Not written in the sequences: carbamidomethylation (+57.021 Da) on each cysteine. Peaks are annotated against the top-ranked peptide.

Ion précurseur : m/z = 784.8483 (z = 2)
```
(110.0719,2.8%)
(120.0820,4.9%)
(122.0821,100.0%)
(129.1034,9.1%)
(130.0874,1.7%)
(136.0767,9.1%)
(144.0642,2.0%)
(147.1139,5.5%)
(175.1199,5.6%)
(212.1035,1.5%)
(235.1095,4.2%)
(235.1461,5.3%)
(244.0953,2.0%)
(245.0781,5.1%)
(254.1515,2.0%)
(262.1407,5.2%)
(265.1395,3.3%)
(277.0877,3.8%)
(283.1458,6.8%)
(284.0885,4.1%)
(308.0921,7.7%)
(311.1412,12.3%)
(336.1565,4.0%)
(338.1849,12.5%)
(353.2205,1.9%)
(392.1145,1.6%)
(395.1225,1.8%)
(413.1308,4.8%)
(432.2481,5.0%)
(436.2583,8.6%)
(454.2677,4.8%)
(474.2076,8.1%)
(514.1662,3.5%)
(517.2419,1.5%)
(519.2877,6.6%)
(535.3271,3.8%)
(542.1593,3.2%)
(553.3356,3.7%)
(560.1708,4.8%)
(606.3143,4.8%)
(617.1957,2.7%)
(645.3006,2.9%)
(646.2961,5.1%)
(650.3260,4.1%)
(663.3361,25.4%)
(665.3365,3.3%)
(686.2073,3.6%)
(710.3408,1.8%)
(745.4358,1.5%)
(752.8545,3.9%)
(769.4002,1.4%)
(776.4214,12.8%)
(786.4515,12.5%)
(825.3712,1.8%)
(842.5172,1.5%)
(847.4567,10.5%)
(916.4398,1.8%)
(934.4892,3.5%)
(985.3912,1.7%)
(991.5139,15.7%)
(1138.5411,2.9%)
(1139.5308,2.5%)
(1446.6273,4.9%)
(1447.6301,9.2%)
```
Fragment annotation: 129.1034 [y1-H2O]; 130.0874 [y1-NH3]; 147.1139 [y1]; 262.1407 [y2]; 284.0885 [b3-H2O]; 392.1145 [internal DEM(+15.99)]; 413.1308 [b4-H2O]; 432.2481 [y4]; 560.1708 [b5-H2O]; 606.3143 [y6]; 617.1957 [b6-H2O]; 663.3361 [y7]; 776.4214 [y8]; 847.4567 [y9]; 934.4892 [y10]; 991.5139 [y11]; 1138.5411 [y12]
Best candidate: EGDEM(+15.99)GSALGSSGLDK
How sure: 99%
Monoisotopic mass: 1567.6672 Da
Error: +9.5 ppm
Matched intensity: 28%
Backbone bonds with an ion: 10 of 15
Measured neutral mass: 1567.682 Da

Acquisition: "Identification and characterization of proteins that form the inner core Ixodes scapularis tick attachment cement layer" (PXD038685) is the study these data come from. Organisms in this study: Ixodes scapularis and Oryctolagus cuniculus. Conditions of this sample: extract: urea protein extract, trypsin digest. Digestion: trypsin. Instrument for these spectra: Q Exactive HF.